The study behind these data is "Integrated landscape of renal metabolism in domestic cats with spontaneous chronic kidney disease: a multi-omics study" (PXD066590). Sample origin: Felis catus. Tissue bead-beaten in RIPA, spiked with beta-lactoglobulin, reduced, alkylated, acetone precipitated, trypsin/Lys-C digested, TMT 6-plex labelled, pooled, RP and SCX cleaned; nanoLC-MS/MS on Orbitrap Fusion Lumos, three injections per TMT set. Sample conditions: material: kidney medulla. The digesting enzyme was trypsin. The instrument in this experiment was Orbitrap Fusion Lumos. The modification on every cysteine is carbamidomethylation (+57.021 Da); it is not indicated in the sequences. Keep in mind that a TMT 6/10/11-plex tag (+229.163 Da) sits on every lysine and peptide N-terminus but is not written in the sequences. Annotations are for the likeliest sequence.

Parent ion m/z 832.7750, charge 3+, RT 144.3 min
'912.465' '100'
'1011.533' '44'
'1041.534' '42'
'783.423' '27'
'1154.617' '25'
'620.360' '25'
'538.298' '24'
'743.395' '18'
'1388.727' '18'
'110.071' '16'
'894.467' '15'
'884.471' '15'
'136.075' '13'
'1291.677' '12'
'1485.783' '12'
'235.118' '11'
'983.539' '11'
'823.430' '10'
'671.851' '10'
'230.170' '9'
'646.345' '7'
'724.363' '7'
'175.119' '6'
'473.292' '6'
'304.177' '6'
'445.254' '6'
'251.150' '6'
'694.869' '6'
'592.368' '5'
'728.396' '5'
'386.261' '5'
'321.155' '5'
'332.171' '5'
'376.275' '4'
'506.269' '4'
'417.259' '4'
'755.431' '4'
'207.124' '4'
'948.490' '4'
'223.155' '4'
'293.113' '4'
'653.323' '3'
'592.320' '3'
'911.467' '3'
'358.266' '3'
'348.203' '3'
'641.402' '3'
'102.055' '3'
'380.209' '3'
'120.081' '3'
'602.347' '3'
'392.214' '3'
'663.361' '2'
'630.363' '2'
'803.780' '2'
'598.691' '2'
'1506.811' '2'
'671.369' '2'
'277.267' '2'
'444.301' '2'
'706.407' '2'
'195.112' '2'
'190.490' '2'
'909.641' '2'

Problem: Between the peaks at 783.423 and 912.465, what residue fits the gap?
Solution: Measured gap 129.042 versus residue mass 129.043: a match to glutamate (E).

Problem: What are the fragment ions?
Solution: 175.119 y1 +R; 538.298 y4 +TVY; 653.323 y5 +D; 724.363 y6 +A; 823.430 y7 +V; 894.467 y8 +A; 1041.534 y9 +F; 1154.617 y10 +L; 1291.677 y11 +H; 646.345 y11(2+); 1388.727 y12 +P; 694.869 y12(2+); 1485.783 y13 +P; 743.395 y13(2+); 386.261 b2 +GV; 473.292 b3 +S; 620.360 b4 +F; 783.423 b5 +Y; 912.465 b6 +E; 1011.533 b7 +V; 671.851 b10(2+) +PPH; 728.396 b11(2+) +L; 321.155 y2-NH3; 602.347 b4-H2O; 358.266 a2; 592.368 a4; 755.431 a5; 884.471 a6; 983.539 a7; 195.112 PP internal; 207.124 PH-CO internal; 223.155 HL-CO internal; 235.118 PH internal; 251.150 HL internal; 293.113 YE internal; 332.171 PPH internal; 348.203 PHL internal; 445.254 PPHL internal; 592.320 PPHLF internal; 663.361 PPHLFA internal; 102.055 imm. E; 110.071 imm. H; 120.081 imm. F; 136.075 imm. Y; 230.170 cleaved tag

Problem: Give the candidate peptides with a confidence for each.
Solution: GVSFYEVPPHLFAVADTVYR
ID confidence: confident
Close rivals: none

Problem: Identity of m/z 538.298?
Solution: m/z 538.298 represents y4, namely the last 4 residues (TVYR), charge 1+.

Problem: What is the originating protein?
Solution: Myosin IC (MYO1C, A0ABI8ALD7), residues 87 to 106.